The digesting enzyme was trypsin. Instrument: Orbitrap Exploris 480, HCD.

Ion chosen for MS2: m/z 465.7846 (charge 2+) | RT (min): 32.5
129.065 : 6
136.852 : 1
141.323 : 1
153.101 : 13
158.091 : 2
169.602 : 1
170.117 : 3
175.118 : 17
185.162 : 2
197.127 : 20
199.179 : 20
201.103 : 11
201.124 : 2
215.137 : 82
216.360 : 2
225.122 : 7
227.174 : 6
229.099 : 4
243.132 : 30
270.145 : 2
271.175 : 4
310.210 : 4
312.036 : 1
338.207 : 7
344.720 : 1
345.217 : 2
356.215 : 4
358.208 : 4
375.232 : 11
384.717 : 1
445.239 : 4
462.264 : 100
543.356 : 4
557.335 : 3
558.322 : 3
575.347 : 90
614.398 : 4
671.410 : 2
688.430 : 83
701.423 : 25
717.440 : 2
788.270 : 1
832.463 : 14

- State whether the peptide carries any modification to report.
  No, there is none to report.

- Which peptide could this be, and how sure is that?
  EIIISSLR
Est. probability: 99%

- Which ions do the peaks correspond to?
  175.118 [y1] | 375.232 [y3] | 462.264 [y4] | 575.347 [y5] | 688.430 [y6] | 344.720 [y6 2+] | 243.132 [b2] | 356.215 [b3] | 158.091 [y1-NH3] | 271.175 [y2-NH3] | 358.208 [y3-NH3] | 445.239 [y4-NH3] | 557.335 [y5-H2O] | 558.322 [y5-NH3] | 671.410 [y6-NH3] | 225.122 [b2-H2O] | 338.207 [b3-H2O] | 215.137 [a2] | 199.179 [II-CO internal] | 201.124 [IS internal] | 227.174 [II internal]

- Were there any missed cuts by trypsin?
  No missed cleavages.

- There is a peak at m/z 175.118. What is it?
  The peak at m/z 175.118 is y1: the last residue (R), charge 1+.

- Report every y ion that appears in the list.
  y1, y3, y4, y5 and y6.

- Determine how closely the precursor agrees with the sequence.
  The calculated value is m/z 465.7846, and the resulting error is +0.1 ppm.